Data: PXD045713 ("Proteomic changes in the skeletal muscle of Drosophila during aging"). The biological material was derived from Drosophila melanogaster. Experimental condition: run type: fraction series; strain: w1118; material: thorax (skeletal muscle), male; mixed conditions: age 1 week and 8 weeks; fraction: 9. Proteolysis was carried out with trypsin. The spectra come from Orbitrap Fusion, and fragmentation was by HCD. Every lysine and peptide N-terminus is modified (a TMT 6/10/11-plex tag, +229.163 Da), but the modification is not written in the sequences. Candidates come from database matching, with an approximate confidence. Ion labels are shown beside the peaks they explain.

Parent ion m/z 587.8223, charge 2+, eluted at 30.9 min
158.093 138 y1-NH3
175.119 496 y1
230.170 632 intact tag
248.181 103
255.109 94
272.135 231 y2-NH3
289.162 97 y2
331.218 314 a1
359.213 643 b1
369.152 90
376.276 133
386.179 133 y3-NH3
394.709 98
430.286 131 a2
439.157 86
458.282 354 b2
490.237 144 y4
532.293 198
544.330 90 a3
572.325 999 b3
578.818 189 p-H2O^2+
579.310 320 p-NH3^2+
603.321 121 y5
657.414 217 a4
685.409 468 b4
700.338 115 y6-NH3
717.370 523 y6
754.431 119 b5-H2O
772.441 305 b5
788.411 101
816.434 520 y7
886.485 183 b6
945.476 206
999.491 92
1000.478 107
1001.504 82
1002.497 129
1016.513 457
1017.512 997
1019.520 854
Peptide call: EVNLSNNR, very strong
Elemental formula: C45[13C]4H84N15[15N]O17; Theoretical neutral mass: 1173.6305 Da; Mass error: -0.4 ppm; Cleavages seen: 7 of 7; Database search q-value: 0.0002; Neutral mass: 1173.630 Da